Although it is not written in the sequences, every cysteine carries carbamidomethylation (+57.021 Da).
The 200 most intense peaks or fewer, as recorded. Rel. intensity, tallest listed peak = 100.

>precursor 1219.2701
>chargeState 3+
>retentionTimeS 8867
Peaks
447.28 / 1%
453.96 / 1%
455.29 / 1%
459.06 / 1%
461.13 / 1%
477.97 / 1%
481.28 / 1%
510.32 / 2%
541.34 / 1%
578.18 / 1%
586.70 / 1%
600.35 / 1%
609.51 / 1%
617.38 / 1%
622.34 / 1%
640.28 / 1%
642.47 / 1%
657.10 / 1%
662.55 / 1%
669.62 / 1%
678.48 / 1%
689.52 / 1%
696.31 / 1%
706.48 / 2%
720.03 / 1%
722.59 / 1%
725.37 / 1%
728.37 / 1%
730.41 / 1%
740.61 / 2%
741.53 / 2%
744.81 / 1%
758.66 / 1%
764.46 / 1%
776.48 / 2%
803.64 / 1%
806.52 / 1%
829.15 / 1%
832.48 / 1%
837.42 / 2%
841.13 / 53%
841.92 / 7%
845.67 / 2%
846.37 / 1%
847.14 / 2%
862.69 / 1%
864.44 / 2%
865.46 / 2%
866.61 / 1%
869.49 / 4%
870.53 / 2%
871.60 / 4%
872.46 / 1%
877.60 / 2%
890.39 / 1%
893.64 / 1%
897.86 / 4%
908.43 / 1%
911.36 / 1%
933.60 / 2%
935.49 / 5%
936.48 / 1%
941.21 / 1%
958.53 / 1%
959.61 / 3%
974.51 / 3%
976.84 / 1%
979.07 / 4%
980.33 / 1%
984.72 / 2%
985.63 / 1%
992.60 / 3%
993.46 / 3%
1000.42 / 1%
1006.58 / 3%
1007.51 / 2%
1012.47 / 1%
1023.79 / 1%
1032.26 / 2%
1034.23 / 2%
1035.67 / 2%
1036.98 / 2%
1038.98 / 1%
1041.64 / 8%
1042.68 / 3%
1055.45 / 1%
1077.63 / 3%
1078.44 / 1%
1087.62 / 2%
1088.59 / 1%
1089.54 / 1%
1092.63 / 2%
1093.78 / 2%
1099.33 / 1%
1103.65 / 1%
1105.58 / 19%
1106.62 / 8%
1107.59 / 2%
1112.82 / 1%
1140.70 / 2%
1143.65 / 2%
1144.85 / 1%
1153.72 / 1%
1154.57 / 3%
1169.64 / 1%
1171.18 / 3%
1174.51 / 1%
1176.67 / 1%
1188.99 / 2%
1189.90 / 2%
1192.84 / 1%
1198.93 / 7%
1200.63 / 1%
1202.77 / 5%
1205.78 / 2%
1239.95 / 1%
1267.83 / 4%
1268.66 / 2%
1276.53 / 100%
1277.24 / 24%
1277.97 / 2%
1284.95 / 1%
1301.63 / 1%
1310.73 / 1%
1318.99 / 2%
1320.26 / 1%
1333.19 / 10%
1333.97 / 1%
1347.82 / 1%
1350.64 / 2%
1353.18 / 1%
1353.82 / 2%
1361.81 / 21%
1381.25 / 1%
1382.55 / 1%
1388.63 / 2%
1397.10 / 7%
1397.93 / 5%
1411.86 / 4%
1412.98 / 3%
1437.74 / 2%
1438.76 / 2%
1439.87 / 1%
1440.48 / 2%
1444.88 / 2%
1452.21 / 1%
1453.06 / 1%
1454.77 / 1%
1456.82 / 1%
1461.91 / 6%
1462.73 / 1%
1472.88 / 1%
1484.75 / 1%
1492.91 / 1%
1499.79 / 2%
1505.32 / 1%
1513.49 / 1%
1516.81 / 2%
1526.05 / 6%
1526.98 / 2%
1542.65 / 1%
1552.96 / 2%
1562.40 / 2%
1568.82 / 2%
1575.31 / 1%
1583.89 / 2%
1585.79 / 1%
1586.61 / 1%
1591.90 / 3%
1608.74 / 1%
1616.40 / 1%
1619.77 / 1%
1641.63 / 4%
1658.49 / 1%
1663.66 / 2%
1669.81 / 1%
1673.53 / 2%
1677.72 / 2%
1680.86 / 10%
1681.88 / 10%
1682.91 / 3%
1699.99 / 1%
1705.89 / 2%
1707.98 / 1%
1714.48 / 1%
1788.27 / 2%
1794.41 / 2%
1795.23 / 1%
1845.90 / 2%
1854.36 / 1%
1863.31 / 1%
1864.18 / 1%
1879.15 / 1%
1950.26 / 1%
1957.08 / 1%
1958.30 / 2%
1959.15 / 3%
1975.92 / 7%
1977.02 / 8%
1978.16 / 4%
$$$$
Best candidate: FVEVMEEAGLPNGVLNYIPGDGAEIGDFLVEHPK
Match probability: 99%
Chemical formula: C166H251N39O52S | Monoisotopic mass: 3654.7916 Da | Mass error: -0.9 ppm | Intensity explained: 46% | Bonds covered: 13 of 33 | Source protein: 1-pyrroline-5-carboxylate dehydrogenase (rocA, P39634) | Residues: 217-250 | Precursor neutral mass: 3654.788 Da | Order not fixed by the main ion series: F1-M5, E6-A8, N12-V14, L15-N16, Y17-I18, P19-D21, G22-E24, G26-D27, F28-V30, E31-K34
Fragment matches:
510.32: y4
869.49: y7
1041.64: y9
1154.57: y10
1411.86: y13
706.48: y13^2
1680.86: y16
841.13: y16^2
979.07: y18^2
1092.63: y20^2
1276.53: y24^2
1333.19: y25^2
1526.05: y29^2
935.49: b8
992.60: b9
1105.58: b10
1202.77: b11
1975.92: b18
1516.81: y29-H2O^2
1087.62: b10-H2O
1077.63: a10
870.53: y7 iso1
936.48: b8 iso1
1042.68: y9 iso1
1088.59: b10-H2O iso1
1106.62: b10 iso1
1412.98: y13 iso1
1977.02: b18 iso1

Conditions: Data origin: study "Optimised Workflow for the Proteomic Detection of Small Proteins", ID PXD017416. Sample origin: Bacillus subtilis subsp. subtilis str. 168. Sample details: strain: 168 trp+; material: cells; extract: Lys-C digest; method: LTQ Orbitrap Elite, CID. MS2 fragmentation method: CID. MS2 resolution: low (0.5 m/z tolerance).